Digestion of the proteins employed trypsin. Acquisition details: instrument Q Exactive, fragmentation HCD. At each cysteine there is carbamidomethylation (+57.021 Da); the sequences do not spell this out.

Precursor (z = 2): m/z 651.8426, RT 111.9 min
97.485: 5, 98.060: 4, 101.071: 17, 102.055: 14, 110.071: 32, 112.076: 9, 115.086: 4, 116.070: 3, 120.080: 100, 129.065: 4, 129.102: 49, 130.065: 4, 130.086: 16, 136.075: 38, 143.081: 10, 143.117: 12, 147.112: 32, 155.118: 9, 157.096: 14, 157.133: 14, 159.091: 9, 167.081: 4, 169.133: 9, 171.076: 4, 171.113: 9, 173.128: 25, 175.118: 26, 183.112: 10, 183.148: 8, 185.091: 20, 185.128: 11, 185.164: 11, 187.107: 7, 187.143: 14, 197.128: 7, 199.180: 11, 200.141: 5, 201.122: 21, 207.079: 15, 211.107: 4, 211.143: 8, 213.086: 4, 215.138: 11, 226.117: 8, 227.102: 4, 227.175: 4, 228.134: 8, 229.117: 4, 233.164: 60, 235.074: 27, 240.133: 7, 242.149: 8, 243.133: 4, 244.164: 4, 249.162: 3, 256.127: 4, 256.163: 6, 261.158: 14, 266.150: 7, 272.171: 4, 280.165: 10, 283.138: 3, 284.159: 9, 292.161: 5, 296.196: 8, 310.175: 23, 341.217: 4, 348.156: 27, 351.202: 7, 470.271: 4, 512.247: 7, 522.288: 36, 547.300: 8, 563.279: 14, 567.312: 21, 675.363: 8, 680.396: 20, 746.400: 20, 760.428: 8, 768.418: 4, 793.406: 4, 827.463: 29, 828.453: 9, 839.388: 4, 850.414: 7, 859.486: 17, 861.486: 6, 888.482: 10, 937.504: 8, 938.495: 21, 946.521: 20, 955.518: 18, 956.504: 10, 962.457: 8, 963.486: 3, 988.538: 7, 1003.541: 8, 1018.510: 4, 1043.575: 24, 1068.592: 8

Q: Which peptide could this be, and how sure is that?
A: M(+15.99)SIQFLGTVYK
Posterior probability: 0.99

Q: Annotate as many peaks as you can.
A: 147.112 -> y1 +K, 310.175 -> y2 +Y, 567.312 -> y5 +GTV, 284.159 -> y5^2+, 680.396 -> y6 +L, 827.463 -> y7 +F, 955.518 -> y8 +Q, 235.074 -> b2 +M(+15.99)S, 348.156 -> b3 +I, 129.102 -> y1-H2O, 130.086 -> y1-NH3, 937.504 -> y8-H2O, 938.495 -> y8-NH3, 171.076 -> b2-CH4SO, 207.079 -> a2, 101.071 -> immonium Q, 120.080 -> immonium F, 136.075 -> immonium Y

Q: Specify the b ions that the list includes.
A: b2 and b3.

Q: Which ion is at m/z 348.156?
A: m/z 348.156 is due to b3, that is, the first 3 residues (MSI), charge 1+.

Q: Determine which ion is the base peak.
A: The ion immonium F gives the peak at m/z 120.080; it corresponds to the immonium ion of phenylalanine.